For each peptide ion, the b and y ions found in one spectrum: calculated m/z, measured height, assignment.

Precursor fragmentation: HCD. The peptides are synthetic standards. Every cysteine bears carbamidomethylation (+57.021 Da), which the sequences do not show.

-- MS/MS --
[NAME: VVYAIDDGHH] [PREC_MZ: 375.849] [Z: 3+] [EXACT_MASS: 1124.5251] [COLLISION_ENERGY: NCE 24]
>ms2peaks
[156.08, 25%] = y1
[175.58, 5%] = y3(2+)
[199.14, 51%] = b2
[233.10, 8%] = y4(2+)
[290.61, 7%] = y5(2+)
[347.15, 20%] = y6(2+)
[350.16, 15%] = y3
[362.21, 17%] = b3
[382.67, 12%] = y7(2+)
[433.24, 15%] = b4
[464.20, 45%] = y8(2+)
[465.18, 36%] = y4
[513.74, 6%] = y9(2+)
[580.21, 90%] = y5
[693.30, 100%] = y6
[764.33, 69%] = y7
[927.40, 8%] = y8

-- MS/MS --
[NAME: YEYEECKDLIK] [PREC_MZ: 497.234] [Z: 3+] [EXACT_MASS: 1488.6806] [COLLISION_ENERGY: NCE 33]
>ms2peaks
[147.11, 100%] = y1
[260.20, 25%] = y2
[293.11, 100%] = b2
[308.71, 1%] = y5(2+)
[373.28, 21%] = y3
[388.72, 16%] = y6(2+)
[453.24, 11%] = y7(2+)
[456.18, 3%] = b3
[488.31, 18%] = y4
[517.76, 25%] = y8(2+)
[559.21, 3%] = b8(2+)
[585.22, 1%] = b4
[599.29, 84%] = y9(2+)
[616.40, 12%] = y5
[663.82, 30%] = y10(2+)
[776.43, 18%] = y6
[905.48, 29%] = y7
[1034.52, 17%] = y8
[1117.41, 4%] = b8
[1197.58, 1%] = y9
[1230.50, 2%] = b9

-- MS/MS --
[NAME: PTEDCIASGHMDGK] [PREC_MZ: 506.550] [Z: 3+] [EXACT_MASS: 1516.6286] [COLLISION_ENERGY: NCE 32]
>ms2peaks
[147.11, 79%] = y1
[199.11, 40%] = b2
[204.13, 84%] = y2
[294.13, 11%] = y5(2+)
[319.16, 15%] = y3
[322.64, 11%] = y6(2+)
[366.16, 25%] = y7(2+)
[443.18, 37%] = b4
[450.20, 34%] = y4
[458.22, 12%] = y9(2+)
[587.26, 25%] = y5
[603.21, 63%] = b5
[644.28, 33%] = y6
[710.80, 27%] = y13(2+)
[716.29, 13%] = b6
[731.31, 91%] = y7
[802.35, 100%] = y8
[915.44, 25%] = y9
[1190.49, 14%] = y11

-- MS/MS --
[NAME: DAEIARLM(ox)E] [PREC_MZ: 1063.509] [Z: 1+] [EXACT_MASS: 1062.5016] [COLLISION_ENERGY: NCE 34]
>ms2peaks
[148.06, 3%] = y1
[187.07, 19%] = b2
[295.10, 8%] = y2
[316.11, 100%] = b3
[408.18, 11%] = y3
[429.20, 46%] = b4
[500.24, 22%] = b5
[564.28, 4%] = y4
[656.34, 49%] = b6
[748.40, 21%] = y6
[769.42, 13%] = b7
[948.48, 61%] = y8